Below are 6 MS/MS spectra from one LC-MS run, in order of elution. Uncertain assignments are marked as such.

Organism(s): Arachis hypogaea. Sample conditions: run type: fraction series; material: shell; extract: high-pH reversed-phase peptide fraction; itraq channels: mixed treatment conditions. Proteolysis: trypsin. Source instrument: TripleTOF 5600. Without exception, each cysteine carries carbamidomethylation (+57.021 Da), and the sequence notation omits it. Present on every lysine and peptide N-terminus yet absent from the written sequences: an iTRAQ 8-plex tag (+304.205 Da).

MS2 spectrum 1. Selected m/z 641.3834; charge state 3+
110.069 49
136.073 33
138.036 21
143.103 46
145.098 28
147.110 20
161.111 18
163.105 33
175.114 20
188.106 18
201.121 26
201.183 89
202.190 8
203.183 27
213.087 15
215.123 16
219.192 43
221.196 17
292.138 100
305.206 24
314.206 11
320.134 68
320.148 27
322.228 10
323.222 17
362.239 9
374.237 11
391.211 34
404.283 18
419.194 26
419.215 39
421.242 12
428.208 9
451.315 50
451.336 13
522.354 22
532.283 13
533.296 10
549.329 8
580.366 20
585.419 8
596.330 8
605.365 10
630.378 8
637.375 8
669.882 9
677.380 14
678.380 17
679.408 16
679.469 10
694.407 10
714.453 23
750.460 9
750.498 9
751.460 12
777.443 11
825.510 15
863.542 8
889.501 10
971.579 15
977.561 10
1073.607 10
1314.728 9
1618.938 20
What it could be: unidentified
Measured neutral mass: 1921.128 Da

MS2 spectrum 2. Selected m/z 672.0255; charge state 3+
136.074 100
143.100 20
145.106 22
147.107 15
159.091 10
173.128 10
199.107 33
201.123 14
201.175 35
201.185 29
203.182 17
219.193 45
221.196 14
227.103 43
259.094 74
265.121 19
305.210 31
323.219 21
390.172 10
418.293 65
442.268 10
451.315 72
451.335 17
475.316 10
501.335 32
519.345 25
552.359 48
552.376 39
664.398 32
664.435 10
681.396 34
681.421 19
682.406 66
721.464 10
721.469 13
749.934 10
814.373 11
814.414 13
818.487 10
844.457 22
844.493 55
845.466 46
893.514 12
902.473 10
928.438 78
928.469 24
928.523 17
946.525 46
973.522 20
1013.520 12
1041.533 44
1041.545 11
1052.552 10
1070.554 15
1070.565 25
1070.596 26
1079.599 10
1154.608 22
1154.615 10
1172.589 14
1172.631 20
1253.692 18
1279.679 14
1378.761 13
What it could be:
#1 CAALPSHAGSCFK (outside chance, 25%)
Measured neutral mass: 2013.055 Da
Fragment assignments: 451.315 y1, 845.466 y4, 902.473 y5, 973.522 y6, 1041.545 b7

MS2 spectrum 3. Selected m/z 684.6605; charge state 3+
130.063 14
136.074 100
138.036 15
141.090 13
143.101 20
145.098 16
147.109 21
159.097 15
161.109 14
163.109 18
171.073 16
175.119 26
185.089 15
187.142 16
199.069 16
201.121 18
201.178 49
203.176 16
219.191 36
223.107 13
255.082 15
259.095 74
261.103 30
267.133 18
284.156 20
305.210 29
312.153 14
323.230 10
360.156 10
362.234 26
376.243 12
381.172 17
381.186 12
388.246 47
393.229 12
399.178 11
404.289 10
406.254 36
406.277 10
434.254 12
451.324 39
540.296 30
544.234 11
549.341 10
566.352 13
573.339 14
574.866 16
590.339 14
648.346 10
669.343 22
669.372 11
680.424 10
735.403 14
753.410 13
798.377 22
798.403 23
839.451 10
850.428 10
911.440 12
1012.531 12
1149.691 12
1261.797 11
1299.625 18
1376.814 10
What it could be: unassigned
Measured neutral mass: 2050.960 Da

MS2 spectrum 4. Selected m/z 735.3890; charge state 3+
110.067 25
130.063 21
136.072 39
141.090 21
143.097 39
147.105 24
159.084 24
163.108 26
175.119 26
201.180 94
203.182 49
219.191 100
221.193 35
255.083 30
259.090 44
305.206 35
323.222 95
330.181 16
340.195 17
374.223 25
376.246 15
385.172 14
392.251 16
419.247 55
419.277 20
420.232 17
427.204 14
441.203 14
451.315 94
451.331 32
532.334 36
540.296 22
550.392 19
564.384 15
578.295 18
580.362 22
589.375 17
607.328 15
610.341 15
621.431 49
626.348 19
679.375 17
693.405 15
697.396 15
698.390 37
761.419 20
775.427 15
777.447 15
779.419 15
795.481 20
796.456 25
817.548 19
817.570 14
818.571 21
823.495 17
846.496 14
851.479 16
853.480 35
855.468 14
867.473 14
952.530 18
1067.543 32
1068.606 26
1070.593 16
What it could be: not identified
Measured neutral mass: 2203.145 Da

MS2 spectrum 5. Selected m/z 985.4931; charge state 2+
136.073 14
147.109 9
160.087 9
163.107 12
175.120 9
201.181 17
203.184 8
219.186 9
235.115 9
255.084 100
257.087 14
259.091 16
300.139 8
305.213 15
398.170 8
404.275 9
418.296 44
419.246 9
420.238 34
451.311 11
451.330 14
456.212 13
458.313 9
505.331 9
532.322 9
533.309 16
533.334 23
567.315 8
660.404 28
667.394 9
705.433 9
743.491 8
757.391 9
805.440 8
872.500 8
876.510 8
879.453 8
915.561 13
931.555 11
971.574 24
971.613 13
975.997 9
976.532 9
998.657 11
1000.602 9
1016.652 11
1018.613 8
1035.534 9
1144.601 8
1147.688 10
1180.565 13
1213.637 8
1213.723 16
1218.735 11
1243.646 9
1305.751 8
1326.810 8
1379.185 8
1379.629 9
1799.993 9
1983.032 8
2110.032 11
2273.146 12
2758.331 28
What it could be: no confident match
Measured neutral mass: 1968.972 Da

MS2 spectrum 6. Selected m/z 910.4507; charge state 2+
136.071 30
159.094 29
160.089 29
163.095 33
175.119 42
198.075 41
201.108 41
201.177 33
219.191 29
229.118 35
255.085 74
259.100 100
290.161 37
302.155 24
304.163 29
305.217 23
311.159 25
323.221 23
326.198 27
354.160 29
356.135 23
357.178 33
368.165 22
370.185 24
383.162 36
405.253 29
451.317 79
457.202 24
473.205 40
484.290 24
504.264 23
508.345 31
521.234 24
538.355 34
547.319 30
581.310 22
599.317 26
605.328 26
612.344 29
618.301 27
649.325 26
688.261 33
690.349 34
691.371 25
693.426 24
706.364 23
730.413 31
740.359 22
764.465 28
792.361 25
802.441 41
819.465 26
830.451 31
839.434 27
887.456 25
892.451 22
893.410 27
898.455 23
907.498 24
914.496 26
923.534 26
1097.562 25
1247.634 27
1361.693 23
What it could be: unassigned
Measured neutral mass: 1818.887 Da